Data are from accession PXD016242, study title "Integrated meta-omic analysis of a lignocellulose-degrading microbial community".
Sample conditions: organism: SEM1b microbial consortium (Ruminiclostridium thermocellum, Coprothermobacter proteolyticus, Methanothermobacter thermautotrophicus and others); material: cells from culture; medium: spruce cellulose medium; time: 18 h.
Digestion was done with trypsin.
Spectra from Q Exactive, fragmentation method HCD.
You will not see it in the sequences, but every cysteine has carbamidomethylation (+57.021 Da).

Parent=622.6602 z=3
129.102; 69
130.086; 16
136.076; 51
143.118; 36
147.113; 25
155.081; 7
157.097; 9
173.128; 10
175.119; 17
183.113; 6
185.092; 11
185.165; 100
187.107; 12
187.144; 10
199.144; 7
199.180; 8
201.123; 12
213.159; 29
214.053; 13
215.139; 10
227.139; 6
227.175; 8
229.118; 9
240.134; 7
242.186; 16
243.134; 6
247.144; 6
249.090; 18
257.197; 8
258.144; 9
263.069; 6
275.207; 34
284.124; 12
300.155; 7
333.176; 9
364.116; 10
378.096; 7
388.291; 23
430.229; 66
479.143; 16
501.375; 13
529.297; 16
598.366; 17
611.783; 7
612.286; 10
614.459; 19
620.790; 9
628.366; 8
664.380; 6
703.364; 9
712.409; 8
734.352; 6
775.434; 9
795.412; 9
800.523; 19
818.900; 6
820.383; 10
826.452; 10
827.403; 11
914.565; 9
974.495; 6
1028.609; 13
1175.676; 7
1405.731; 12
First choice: LVTM[Oxidation]DDFNNGELIIKK (near certain)
Mods: oxidation on M4
Theoretical neutral mass: 1864.9605 Da
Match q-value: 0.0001
Protein match: Tyrosine--tRNA ligase (tyrS, A3DDC9)
Location: 382-397
Taxon: Acetivibrio thermocellus
Order taken from the database: L1-V2, T3-M4, G10-E11
Matched peaks: 185.165 [a2], 129.102 [y1-H2O], 275.207 [y2], 213.159 [b2], 147.113 [y1], 388.291 [y3], 614.459 [y5], 800.523 [y7], 479.143 [internal TM[Oxidation]DD], 130.086 [y1-NH3], 501.375 [y4], 1028.609 [y9], 1405.731 [y12], 827.403 [y14²⁺], 364.116 [internal TM[Oxidation]D], 703.364 [y12²⁺], 914.565 [y8], 795.412 [y14-CH4SO²⁺], 257.197 [y2-H2O], 378.096 [internal M[Oxidation]DD], 300.155 [internal GEL], 1175.676 [y10], 818.900 [y14-NH3²⁺]